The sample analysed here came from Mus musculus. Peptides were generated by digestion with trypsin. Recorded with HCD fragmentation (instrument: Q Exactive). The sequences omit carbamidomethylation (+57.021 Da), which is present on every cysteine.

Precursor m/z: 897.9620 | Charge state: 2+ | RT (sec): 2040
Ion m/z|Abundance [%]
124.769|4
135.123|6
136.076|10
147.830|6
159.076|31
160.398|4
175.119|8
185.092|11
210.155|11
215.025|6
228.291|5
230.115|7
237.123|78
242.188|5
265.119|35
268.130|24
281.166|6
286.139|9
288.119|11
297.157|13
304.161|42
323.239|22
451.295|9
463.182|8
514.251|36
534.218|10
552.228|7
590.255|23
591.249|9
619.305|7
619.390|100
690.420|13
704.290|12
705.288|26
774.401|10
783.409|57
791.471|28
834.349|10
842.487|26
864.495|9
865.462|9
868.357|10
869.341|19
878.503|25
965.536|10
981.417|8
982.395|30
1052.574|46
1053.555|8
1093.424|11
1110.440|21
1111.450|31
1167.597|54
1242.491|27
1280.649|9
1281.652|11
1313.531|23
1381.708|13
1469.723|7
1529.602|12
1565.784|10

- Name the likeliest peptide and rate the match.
  SAAPSTLDSSSTAPAQLGK[Label:13C(6)] (99%)

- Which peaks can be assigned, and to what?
  135.12 y1-18; 159.08 b2; 210.16 y2; 230.12 b3; 268.13 PST-18 internal; 286.14 PST internal; 297.16 PAQ internal; 323.24 y3; 451.30 y4; 514.25 PSTLD internal; 619.39 y6; 690.42 y7; 774.40 y16-18^2; 783.41 y16^2; 791.47 y8; 878.50 y9; 965.54 y10; 1052.57 y11; 1167.60 y12; 1381.71 y14; 1565.78 y16

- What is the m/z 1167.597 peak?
  m/z 1167.597 is y12: the last 12 residues (DSSSTAPAQLGK), charge 1+.

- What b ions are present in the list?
  b2 and b3.